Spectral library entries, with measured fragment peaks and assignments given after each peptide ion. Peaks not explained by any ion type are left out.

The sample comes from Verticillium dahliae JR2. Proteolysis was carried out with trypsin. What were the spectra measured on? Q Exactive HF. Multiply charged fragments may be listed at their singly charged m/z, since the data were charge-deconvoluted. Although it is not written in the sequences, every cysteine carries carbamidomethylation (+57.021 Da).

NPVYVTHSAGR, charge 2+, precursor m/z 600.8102
212.104 141 b2
294.146 123 b3-NH3
311.171 393 b3
527.269 99 y5
628.319 410 y6
727.391 199 y7
890.447 999 y8
989.515 130 y9
Certainty: very high

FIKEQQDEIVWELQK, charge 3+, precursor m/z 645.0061
147.113 169 y1
159.091 193 imm(W)
233.165 595 a2
257.161 61 y2-H2O
258.143 206 y2-NH3
261.160 121 b2
275.171 182 y2
286.154 133 internal-VW
316.130 183 internal-WE
388.257 230 y3
415.199 168 internal-VWE
429.213 56 internal-WEL
500.290 90 b4-H2O
517.299 357 y4
528.282 102 internal-EIVW
703.377 999 y5
802.447 905 y6
889.436 114 b7
915.525 228 y7
1001.461 69 b8-NH3
1018.483 376 b8
1131.551 56 b9
1672.845 77 y13
Certainty: very high

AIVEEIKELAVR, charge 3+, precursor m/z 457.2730
157.134 999 a2
175.119 307 y1
185.128 123 b2
201.124 334 internal-VE-CO
229.118 333 internal-VE
358.159 172 internal-VEE
534.800 85 y9-H2O²⁺
543.819 105 y9²⁺
587.349 439 y5
593.349 177 y10²⁺
715.443 361 y6
828.525 128 y7
957.572 127 y8
958.573 136 y8+i
Certainty: very high

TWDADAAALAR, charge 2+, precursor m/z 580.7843
86.097 561 imm(L/I)
159.092 133 imm(W)
175.119 175 y1
260.140 687 a2
288.135 226 b2
403.161 122 b3
501.314 126 y5
572.353 328 y6
687.376 190 y7
758.416 328 y8
873.445 999 y9
Certainty: high